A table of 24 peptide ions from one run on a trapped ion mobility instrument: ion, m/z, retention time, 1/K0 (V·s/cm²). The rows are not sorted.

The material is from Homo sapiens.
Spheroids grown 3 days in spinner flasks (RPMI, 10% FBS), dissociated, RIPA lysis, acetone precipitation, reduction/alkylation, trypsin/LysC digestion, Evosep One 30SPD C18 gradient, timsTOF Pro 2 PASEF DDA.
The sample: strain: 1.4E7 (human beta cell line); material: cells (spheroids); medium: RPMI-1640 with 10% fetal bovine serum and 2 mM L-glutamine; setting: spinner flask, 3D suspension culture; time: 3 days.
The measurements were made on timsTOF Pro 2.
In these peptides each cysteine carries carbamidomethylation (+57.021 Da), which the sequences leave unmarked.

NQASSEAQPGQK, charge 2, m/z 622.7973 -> 1/K0 0.876, RT 4.4 min
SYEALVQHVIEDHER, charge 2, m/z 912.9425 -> 1/K0 1.171, RT 31.0 min
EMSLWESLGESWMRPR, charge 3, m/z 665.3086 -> 1/K0 0.902, RT 41.0 min
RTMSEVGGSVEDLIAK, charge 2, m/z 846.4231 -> 1/K0 1.090, RT 26.7 min
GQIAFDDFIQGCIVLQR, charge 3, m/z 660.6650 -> 1/K0 0.881, RT 40.6 min
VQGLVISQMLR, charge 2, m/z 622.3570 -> 1/K0 0.947, RT 33.9 min
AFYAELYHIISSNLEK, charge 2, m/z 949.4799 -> 1/K0 1.220, RT 41.8 min
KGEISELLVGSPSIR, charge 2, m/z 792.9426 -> 1/K0 1.060, RT 29.0 min
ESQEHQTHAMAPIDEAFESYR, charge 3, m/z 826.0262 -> 1/K0 0.933, RT 25.5 min
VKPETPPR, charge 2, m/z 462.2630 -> 1/K0 0.756, RT 5.3 min
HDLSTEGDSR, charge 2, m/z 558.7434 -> 1/K0 0.853, RT 5.0 min
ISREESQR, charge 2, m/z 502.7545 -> 1/K0 0.812, RT 4.6 min
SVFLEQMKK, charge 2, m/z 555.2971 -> 1/K0 0.876, RT 16.5 min
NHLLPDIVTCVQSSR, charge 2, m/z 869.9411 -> 1/K0 1.091, RT 29.6 min
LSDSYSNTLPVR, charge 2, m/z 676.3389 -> 1/K0 0.957, RT 20.2 min
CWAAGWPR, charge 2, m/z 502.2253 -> 1/K0 0.800, RT 24.9 min
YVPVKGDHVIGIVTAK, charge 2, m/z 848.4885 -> 1/K0 1.093, RT 19.4 min
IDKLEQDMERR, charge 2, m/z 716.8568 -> 1/K0 1.001, RT 10.4 min
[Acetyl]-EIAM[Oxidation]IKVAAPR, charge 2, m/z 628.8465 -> 1/K0 0.933, RT 19.4 min
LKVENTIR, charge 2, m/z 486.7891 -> 1/K0 0.849, RT 9.4 min
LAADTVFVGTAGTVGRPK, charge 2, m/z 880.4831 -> 1/K0 1.221, RT 23.9 min
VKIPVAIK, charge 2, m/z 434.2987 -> 1/K0 0.764, RT 18.0 min
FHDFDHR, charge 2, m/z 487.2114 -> 1/K0 0.805, RT 6.9 min
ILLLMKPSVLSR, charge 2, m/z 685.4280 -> 1/K0 1.011, RT 32.1 min